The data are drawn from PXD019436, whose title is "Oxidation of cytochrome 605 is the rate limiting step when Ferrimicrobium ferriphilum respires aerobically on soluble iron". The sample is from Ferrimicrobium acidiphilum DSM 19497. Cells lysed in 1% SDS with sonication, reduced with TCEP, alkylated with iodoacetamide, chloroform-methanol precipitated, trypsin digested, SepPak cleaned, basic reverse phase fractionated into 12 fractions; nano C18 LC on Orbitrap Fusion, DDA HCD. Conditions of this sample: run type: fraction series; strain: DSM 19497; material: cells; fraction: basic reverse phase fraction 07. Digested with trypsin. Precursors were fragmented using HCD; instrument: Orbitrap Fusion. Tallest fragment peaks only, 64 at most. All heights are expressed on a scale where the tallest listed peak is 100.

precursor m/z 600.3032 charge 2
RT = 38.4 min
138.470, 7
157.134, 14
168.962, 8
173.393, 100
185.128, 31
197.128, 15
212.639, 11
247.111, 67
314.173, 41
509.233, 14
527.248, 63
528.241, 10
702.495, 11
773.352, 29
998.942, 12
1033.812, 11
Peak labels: {"a2": 157.134, "b2": 185.128, "internal-PV": 197.128, "y2": 247.111, "b3": 314.173, "internal-PVASGD": 527.248, "y8": 773.352}
Rank 1: ALEIPVASGDPM
Chance of being right: 0.90
Elemental formula: C52H86N12O18S; Theoretical neutral mass: 1198.5904 Da; Precursor mass error: +1.2 ppm; Intensity explained: 59%; Bond coverage: 4 of 11; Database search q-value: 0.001; Protein: Ycf48-like protein (hcf1364, A0A0D8FQT2); Residues: 385-396; Taxon: Ferrimicrobium acidiphilum; Precursor neutral mass: 1198.592 Da